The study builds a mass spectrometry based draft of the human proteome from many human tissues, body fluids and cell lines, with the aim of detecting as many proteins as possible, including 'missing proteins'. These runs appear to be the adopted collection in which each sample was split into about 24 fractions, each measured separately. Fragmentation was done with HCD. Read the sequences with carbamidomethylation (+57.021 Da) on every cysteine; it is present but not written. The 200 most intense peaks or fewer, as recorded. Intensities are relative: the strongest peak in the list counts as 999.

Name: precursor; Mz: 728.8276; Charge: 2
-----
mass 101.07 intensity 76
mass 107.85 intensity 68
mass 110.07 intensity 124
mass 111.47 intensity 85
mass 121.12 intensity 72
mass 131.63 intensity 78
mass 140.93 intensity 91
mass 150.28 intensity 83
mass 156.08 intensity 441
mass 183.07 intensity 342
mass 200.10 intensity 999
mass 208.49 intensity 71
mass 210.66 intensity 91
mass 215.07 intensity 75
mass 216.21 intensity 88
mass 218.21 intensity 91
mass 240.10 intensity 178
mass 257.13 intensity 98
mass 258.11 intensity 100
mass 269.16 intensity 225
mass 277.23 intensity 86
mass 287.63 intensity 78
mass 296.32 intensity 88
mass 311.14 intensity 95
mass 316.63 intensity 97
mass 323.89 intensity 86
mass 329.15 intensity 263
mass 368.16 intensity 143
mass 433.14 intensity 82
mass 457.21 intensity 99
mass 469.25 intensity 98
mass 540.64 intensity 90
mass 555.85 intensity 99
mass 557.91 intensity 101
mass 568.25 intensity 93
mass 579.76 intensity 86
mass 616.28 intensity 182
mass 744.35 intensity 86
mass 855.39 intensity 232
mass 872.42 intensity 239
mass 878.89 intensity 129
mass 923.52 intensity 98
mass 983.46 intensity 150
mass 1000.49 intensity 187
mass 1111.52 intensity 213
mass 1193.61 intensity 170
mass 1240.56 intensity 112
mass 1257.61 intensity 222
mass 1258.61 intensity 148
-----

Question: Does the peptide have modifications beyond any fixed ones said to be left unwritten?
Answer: Yes. What should be reported: oxidation on M8.

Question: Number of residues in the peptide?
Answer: Residue count: 12.

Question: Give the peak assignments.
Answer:
156.08: y1
269.16: y2
469.25: y4
616.28: y5
744.35: y6
872.42: y7
200.10: b2
329.15: b3
457.21: b4
855.39: y7-NH3
1240.56: y10-NH3
183.07: b2-NH3
311.14: b3-H2O
568.25: b5-NH3
257.13: internal QQ
110.07: Imm-H

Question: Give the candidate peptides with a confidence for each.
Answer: AQEQQQQM(ox)AELH
How sure: firm, 99%

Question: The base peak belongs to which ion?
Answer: m/z 200.10 = b2; the first 2 residues (AQ), charge 1+.

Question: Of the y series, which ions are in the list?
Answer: y1, y2, y4, y5, y6 and y7.

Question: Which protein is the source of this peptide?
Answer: Ribosome-binding protein 1 (RRBP1, Q9P2E9), residues 908 to 919.